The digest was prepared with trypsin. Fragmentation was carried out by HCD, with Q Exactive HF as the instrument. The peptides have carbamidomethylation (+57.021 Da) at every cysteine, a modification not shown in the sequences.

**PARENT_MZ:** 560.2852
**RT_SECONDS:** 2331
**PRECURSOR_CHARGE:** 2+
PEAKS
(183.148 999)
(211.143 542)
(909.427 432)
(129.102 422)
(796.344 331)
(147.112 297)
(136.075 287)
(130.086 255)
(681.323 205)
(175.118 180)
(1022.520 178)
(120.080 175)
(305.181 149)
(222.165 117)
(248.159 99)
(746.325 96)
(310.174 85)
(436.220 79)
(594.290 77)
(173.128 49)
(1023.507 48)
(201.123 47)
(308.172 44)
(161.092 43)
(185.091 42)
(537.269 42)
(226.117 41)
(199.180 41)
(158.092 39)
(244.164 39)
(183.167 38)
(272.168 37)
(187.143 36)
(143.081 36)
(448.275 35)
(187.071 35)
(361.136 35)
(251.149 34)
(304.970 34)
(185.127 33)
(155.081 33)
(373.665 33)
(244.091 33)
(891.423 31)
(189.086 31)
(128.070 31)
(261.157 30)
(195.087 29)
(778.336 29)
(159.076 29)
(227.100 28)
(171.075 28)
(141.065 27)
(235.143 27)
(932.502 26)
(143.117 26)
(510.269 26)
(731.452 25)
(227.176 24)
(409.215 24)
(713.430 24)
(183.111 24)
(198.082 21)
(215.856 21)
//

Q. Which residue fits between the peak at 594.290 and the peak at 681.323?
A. The distance between the peaks is 87.033, which fits the residue mass of serine (S), 87.032.

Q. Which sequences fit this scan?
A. {"PLLDSGTMGTK": 0.99}

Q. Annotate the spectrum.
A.
129.102	y1-H2O+
130.086	y1-NH3+
141.065	internal GT-H2O
147.112	y1+
159.076	internal GT
183.148	a2+
199.180	internal LL-CO
211.143	b2+
227.176	internal LL
248.159	y2+
305.181	y3+
361.136	internal DSGT
436.220	y4+
537.269	y5+
594.290	y6+
681.323	y7+
778.336	y8-H2O+
796.344	y8+
891.423	y9-H2O+
909.427	y9+
1022.520	y10+

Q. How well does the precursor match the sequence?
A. The mass error is -7.4 ppm, as the calculated m/z is 560.2894.

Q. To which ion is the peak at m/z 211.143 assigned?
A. The ion b2+ gives the peak at m/z 211.143; it corresponds to the first 2 residues (PL), charge 1+.